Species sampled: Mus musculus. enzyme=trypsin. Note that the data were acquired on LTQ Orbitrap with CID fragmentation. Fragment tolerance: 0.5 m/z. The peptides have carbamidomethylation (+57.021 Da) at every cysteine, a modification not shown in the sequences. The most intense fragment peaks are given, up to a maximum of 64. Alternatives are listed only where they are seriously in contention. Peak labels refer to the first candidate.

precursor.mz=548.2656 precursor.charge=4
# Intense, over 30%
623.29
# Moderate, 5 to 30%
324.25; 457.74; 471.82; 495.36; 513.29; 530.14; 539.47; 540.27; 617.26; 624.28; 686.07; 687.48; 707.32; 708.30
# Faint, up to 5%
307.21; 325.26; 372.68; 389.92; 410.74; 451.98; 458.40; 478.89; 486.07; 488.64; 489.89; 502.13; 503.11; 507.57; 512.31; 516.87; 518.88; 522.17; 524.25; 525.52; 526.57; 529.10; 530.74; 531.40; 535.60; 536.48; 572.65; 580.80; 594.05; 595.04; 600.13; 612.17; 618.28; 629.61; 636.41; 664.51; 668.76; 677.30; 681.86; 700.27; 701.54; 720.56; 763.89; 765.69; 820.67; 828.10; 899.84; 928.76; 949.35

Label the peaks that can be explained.
623.29 y16^3+, 707.32 y6 or y12^2+, 324.25 b2, 617.26 y16-H2O^3+, 495.36 b12^3+, 686.07 b11^2+, 820.67 y7, 636.41 y5, 536.48 b4

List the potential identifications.
WHPDKNPENHDIANEVFK, 99%

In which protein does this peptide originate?
Sacsin (Sacs, Q9JLC8), residues 4339 to 4356.

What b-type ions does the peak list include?
b2, b4, b11 and b12.